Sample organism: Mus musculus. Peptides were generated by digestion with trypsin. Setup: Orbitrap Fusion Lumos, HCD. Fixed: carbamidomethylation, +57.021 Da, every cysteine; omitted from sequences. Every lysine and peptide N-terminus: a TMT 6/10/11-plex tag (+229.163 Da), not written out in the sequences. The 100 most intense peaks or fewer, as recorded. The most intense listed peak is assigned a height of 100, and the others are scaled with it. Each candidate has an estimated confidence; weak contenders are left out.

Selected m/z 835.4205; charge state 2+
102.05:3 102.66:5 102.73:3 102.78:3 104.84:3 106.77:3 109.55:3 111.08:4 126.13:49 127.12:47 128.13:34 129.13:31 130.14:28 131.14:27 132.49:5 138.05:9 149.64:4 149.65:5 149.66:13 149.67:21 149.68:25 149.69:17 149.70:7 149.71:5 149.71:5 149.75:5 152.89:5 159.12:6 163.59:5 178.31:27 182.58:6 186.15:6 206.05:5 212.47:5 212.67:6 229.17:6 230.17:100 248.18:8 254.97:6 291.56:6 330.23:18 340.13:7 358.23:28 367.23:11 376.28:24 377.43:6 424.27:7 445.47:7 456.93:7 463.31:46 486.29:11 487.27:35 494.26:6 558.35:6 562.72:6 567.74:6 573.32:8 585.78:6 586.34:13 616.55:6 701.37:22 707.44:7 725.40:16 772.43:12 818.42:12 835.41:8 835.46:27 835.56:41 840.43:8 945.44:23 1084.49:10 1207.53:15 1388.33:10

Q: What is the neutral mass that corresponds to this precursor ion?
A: 1668.826 Da, from (m/z − 1.00728) × 2.

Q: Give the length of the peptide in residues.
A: 10 residues long.

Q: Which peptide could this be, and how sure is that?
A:
#1 QEVDEDFDSK (secure, 99%)

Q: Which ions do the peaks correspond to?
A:
- 376.28: y1
- 463.31: y2
- 725.40: y4
- 840.43: y5
- 1084.49: y7
- 358.23: b1
- 487.27: b2
- 586.34: b3
- 701.37: b4
- 945.44: b6
- 1207.53: b8
- 330.23: a1
- 558.35: a3
- 230.17: whole tag
- 126.13: tag reporter
- 127.12: tag reporter
- 128.13: tag reporter
- 129.13: tag reporter
- 130.14: tag reporter
- 131.14: tag reporter

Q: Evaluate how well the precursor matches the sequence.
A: Taking 835.4197 as the calculated m/z, the error equals +1.0 ppm.

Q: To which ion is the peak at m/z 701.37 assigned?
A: m/z 701.37 is b4: the first 4 residues (QEVD), charge 1+.